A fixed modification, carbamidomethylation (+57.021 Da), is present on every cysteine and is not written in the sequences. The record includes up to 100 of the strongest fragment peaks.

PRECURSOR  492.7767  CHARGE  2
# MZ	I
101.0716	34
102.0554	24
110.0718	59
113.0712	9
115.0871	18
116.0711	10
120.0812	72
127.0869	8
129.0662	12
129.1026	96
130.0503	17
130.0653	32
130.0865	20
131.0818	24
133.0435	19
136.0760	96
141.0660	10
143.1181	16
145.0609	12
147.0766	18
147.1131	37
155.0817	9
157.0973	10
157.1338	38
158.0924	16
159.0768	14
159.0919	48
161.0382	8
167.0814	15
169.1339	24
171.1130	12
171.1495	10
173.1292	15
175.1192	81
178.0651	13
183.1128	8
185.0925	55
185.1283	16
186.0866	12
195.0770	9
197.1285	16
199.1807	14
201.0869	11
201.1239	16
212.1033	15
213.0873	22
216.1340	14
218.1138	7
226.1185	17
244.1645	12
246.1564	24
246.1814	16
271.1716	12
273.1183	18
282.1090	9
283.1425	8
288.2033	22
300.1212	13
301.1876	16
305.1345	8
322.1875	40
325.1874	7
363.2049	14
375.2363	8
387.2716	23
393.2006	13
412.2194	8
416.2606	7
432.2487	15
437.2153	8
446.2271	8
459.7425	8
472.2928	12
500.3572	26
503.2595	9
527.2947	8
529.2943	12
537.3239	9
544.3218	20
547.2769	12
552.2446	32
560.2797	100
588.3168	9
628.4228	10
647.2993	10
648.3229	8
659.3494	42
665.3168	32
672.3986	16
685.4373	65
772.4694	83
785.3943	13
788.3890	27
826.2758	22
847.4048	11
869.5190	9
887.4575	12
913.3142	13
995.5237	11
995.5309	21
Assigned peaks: {"y1 +R": 175.12, "y2 +I": 288.20, "y3 +V": 387.27, "y4 +I": 500.36, "y6 +GQ": 685.44, "y7 +S": 772.47, "y8 +P": 869.52, "b2 +DP": 213.09, "b3 +S": 300.12, "y1-NH3": 158.09, "b2-H2O": 195.08, "b3-H2O": 282.11, "a2": 185.09, "internal SGQ": 273.12, "immonium Q": 101.07}
Assignment: DPSGQIVIR (confident)
Chemical formula: C42H73N13O14
Matched intensity: 22%
Bonds covered: 7 of 8
From protein: CS domain-containing protein (Tb11.01.7120, Q381N7)
Residues: 156-164
Taxon: Trypanosoma brucei
Measured neutral mass: 983.539 Da
Order not fixed by the main ion series: G4-Q5

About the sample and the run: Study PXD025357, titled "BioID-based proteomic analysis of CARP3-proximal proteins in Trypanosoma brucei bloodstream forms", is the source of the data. In terms of species, the sample is from Trypanosoma brucei. Digestion protease: trypsin. Acquisition was done on Q Exactive. Fragment peaks have been charge-reduced to 1+ wherever their charge could be determined.